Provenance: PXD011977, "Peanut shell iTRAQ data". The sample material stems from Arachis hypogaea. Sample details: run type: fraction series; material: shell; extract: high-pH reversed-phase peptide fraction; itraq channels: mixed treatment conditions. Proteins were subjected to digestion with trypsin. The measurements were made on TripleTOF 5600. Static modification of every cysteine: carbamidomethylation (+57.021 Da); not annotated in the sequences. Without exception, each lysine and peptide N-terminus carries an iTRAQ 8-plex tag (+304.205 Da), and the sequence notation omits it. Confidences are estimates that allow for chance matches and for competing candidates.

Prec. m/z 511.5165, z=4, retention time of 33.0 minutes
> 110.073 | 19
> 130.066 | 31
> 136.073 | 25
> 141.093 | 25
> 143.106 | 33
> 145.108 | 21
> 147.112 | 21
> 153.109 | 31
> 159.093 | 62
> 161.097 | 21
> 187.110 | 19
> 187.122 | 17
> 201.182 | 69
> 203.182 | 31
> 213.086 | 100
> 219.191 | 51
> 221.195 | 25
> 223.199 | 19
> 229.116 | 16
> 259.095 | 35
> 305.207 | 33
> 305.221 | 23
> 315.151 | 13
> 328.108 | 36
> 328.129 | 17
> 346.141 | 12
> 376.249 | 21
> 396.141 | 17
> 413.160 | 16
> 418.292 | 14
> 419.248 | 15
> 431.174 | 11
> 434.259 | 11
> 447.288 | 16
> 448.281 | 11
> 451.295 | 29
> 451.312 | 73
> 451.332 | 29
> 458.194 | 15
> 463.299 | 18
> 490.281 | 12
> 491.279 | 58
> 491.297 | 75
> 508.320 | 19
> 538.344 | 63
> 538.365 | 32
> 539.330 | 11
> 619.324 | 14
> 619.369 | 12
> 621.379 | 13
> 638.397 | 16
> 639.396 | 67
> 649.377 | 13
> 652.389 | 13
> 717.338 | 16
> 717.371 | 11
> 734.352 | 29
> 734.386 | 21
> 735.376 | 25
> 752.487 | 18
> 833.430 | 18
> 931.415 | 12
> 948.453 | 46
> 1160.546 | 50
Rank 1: WQDVDPDMLTSK, secure
Mods: only the fixed ones; Elemental formula: C76[13C]14H143N21[15N]2O28S; Bond coverage: 10 of 11; Precursor neutral mass: 2042.037 Da
Identified fragments: 451.312: y1 +K | 538.344: y2 +S | 639.396: y3 +T | 752.487: y4 +L | 491.297: b1 +W | 619.369: b2 +Q | 734.386: b3 +D | 833.430: b4 +V | 948.453: b5 +D | 1160.546: b7 +PD | 621.379: y3-H2O | 491.279: y6-NH3^2 | 717.338: b3-NH3 | 931.415: b5-NH3 | 463.299: a1 | 328.108: DPD internal | 159.093: W immonium | 305.207: tag ion